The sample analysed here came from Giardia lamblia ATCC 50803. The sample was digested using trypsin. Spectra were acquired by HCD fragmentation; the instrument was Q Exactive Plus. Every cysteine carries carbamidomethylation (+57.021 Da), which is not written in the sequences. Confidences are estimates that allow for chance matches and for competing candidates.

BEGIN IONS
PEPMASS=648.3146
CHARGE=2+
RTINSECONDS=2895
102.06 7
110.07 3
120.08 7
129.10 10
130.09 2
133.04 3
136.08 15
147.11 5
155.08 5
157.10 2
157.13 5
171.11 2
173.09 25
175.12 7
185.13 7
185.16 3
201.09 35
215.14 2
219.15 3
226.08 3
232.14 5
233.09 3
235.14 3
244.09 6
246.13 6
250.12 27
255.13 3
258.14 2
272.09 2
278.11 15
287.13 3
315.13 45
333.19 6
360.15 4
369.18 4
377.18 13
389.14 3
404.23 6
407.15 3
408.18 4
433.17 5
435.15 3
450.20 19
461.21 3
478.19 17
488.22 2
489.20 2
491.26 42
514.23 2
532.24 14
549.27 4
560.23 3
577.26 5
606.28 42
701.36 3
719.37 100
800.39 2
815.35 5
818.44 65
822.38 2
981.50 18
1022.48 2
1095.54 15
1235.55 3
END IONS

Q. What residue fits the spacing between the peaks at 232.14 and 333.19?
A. A residue mass of 101.05, that of threonine (T), matches the observed gap of 101.05.

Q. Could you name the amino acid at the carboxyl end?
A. R, that is, arginine.

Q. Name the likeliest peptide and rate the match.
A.
1) AENYVLDSATGR: 99%

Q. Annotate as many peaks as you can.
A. 175.12: y1, 232.14: y2, 333.19: y3, 404.23: y4, 491.26: y5, 606.28: y6, 719.37: y7, 818.44: y8, 981.50: y9, 1095.54: y10, 201.09: b2, 315.13: b3, 478.19: b4, 577.26: b5, 701.36: y7-H2O, 560.23: b5-NH3, 173.09: a2, 287.13: a3, 450.20: a4, 549.27: a5, 226.08: internal EN-H2O, 244.09: internal EN, 250.12: internal NY-CO, 278.11: internal NY, 377.18: internal NYV, 389.14: internal ENY-H2O, 407.15: internal ENY, 102.06: immonium E, 136.08: immonium Y

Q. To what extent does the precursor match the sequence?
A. The m/z should be 648.3149 in theory, so the error is -0.5 ppm.

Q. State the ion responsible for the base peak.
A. Identity of m/z 719.37: y7 - the last 7 residues (LDSATGR), charge 1+.

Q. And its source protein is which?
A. Ankyrin repeat protein 1 (GL50803_0017060, A8B820, Giardia intestinalis), residues 425 to 436.

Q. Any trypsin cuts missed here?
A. Count: 0.